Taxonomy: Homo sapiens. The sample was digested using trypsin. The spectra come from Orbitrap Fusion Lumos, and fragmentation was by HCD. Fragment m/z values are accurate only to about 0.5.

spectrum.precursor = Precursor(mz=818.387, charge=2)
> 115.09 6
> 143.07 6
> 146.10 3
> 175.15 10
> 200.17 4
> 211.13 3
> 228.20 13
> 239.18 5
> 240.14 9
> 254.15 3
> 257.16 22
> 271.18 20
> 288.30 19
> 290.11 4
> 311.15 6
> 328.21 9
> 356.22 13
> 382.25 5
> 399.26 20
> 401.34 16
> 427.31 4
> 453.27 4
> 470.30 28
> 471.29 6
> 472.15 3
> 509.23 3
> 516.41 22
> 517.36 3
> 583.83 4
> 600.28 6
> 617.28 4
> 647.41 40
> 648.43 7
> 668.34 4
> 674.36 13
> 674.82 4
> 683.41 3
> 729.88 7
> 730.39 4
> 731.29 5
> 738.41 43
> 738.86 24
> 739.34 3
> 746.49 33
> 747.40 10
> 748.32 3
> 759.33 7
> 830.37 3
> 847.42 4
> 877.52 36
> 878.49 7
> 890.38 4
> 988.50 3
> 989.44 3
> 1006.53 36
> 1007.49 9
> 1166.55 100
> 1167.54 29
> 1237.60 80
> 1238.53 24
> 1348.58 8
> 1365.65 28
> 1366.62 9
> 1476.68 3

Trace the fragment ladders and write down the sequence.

The precursor sits at m/z 818.387 with charge 2+, so the neutral mass is 1634.759 Da.

y series, C-terminal residue first, counted from water plus a proton (19.018):
y1 175.15: +156.13 = R
y2 288.30: +113.15 = L/I
y3 401.34: +113.04 = L/I
y4 516.41: +115.07 = D
y5 647.41: +131.00 = M
y6 746.49: +99.08 = V
y7 877.52: +131.03 = M
y8 1006.53: +129.01 = E
y9 1166.55: +160.02 = C(+57.02)
y10 1237.60: +71.05 = A
y11 1365.65: +128.05 = K/Q
Interval from the last y ion to the full peptide (MH+): 270.12 = perhaps N + R (order unknown)

From a start of one proton (1.007), the b ions read from the N-terminal end:
b? 143.07: +142.06 = a gap consistent with A + A
b? 271.18: +128.11 = K/Q
b? 399.26: +128.08 = K/Q
b? 470.30: +71.04 = A
b? 759.33: +289.03 = perhaps C(+57.02) + E (order unknown)
b? 890.38: +131.05 = M
b? 1348.58: +458.20 = a gap, left open
Taking water and the last b ion from MH+ leaves 269.18 = perhaps L/I + R (order unknown)

Result: [142.06](K/Q)(K/Q)AC(+57.02)EMVMDLLR, incomplete where a mass is shown. L is written for L/I.

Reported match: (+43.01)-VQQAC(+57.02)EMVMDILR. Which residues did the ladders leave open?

(+43.01)-V weighs 142.074, for the gap of 142.06.
Total: 1634.758 Da calculated, 1634.759 Da from the precursor.

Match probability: 0.85
Fragment matches: y9 at 1166.55 | y10 at 1237.60 | y12-H2O 2+ at 738.41 | y5 at 647.41 | y7 at 877.52 | y8 at 1006.53 | y6 at 746.49 | y9 M+1 at 1167.54 | y11 at 1365.65 | b4 at 470.30 | y10 M+1 at 1238.53 | y4 at 516.41 | b3 at 399.26 | b2 at 271.18 | y2 at 288.30 | y3 at 401.34 | y11-H2O 2+ at 674.36 | y1 at 175.15 | y11 M+1 at 1366.62 | y8 M+1 at 1007.49 | b11 at 1348.58 | y5 M+1 at 648.43 | y7 M+1 at 878.49 | b6 at 759.33 | b1 at 143.07 | a1 at 115.09 | b4 M+1 at 471.29 | b3-NH3 at 382.25 | b4-NH3 at 453.27 | y9 2+ at 583.83 | b7 at 890.38 | y8-H2O at 988.50 | y12-NH3 at 1476.68 | y4 M+1 at 517.36 | y11 2+ at 683.41 | b2-NH3 at 254.15